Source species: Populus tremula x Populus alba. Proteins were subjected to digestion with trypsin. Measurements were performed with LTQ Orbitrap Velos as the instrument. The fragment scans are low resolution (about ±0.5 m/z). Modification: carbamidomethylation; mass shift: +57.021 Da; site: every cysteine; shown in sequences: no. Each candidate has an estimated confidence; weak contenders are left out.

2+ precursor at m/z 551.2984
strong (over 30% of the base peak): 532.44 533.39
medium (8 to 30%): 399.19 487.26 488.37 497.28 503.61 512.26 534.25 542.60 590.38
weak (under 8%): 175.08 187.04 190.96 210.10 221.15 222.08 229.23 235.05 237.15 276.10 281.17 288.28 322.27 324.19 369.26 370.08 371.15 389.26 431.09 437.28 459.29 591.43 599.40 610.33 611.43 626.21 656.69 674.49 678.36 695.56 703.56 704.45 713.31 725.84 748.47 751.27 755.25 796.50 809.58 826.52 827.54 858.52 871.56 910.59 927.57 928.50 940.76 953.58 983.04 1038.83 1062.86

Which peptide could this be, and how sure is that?
[Gln->pyro-Glu]-QSSLLSNLTR, high, 99%

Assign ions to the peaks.
276.10 is y2 | 389.26 is y3 | 399.19 is b4 | 487.26 is y9-H2O^2 or y9-NH3^2 | 503.61 is y4 | 512.26 is b5 | 542.60 is precursor-H2O^2 | 590.38 is y5 | 591.43 is y5 isotope | 599.40 is b6 | 703.56 is y6 | 704.45 is y6 isotope | 713.31 is b7 | 826.52 is b8 | 827.54 is b8 isotope | 910.59 is b9-NH3 | 927.57 is b9 | 928.50 is b9 isotope

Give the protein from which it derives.
dynamin GTPase (POPTR_004G228400, U5GH95, Populus trichocarpa), residues 813 to 822 (not unique: other genes encoding it, 2).

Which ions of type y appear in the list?
y2, y3, y4, y5 and y6.